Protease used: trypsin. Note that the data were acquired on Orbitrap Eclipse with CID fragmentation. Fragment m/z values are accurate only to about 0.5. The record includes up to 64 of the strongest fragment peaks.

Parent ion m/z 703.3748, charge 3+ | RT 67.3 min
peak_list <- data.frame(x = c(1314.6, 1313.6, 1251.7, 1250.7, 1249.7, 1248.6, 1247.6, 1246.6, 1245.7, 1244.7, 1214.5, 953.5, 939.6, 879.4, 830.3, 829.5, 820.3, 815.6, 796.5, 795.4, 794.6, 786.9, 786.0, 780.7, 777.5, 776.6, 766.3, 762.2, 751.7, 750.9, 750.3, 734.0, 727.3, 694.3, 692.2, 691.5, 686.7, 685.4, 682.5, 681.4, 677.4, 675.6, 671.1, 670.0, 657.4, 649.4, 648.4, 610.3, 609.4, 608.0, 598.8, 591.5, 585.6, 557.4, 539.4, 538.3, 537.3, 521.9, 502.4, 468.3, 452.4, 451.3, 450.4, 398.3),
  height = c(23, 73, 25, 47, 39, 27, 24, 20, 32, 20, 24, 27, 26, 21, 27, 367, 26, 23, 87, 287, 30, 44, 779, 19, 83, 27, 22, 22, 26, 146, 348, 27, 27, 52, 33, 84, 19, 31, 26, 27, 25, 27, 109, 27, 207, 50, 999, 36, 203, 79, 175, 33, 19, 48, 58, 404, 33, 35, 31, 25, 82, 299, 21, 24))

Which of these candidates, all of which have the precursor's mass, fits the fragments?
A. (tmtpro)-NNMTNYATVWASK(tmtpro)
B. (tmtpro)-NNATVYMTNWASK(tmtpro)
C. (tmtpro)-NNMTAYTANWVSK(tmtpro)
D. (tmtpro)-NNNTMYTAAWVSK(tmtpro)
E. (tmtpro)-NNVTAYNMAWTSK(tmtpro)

Answer: A

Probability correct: 99%
Ion assignments: 648.4 [b9-H2O 2+]; 786.0 [b11 2+]; 538.3 [y2]; 829.5 [b12 2+]; 750.3 [b10 2+]; 451.3 [y1]; 795.4 [y4]; 657.4 [b9 2+]; 609.4 [y3]; 598.8 [b8-H2O 2+]; 796.5 [y4 13C]; 777.5 [y4-H2O]; 452.4 [y1 13C]; 608.0 [b8 2+]; 1313.6 [b9]; 539.4 [y2 13C]; 557.4 [b7 2+]; 610.3 [y3 13C]; 521.9 [b6 2+]; 398.3 [y4 2+]; 1214.5 [b8]; 1314.6 [b9 13C]; 879.4 [b5]